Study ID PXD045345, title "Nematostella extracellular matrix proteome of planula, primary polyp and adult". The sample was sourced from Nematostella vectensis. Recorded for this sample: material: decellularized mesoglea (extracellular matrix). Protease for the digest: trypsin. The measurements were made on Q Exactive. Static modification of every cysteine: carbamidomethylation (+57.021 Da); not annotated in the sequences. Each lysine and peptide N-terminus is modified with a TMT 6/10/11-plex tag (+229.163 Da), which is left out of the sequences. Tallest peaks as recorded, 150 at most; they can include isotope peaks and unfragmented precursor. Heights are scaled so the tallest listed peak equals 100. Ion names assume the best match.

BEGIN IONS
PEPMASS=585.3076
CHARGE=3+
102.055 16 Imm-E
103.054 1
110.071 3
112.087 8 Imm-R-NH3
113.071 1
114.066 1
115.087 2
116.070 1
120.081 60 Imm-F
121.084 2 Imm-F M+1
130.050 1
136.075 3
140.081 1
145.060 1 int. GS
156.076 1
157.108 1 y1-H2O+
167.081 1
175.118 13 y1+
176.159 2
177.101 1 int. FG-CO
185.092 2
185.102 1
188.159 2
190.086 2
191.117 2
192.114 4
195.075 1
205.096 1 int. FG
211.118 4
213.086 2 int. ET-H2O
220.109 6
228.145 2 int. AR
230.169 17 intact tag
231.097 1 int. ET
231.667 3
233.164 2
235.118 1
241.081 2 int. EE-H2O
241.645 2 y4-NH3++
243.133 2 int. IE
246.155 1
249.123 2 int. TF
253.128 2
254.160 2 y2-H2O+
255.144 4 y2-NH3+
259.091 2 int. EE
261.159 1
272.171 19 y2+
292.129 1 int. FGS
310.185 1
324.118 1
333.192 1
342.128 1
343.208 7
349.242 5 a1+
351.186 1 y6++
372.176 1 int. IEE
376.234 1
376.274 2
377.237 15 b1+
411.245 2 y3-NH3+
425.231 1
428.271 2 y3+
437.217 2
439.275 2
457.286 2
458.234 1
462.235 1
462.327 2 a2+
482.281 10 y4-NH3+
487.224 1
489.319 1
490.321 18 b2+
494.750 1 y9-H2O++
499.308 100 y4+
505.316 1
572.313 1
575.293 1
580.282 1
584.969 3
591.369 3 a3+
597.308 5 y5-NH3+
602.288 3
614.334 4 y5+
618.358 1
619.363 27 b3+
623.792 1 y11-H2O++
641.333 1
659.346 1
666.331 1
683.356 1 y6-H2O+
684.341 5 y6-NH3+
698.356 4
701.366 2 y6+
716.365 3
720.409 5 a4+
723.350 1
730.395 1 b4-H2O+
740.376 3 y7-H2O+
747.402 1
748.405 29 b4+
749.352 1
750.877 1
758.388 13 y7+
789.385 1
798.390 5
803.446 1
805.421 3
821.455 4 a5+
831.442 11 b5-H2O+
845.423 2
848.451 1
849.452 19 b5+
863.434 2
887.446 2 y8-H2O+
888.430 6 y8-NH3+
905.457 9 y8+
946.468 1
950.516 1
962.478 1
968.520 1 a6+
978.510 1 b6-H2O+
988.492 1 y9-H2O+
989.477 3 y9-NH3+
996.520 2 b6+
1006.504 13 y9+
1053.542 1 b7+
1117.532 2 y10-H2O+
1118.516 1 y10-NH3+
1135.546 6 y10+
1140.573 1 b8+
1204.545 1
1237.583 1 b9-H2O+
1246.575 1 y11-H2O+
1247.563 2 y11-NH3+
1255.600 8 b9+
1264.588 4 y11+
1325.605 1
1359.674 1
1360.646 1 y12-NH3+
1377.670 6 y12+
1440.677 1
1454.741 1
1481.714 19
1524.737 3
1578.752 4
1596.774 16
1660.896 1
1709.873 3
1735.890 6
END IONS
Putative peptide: FIEETFGSDARPR (99%)
Formula: C75[13C]4H121N20[15N]O24
Theoretical neutral mass: 1752.8998 Da
Explained intensity: 75%
Bond coverage: 12 of 12
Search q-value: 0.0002
From protein: Alpha-mannosidase (NEMVEDRAFT_v1g244860, A7SFA1)
Residues: 155-167
Taxon: Nematostella vectensis
Observed mass: 1752.901 Da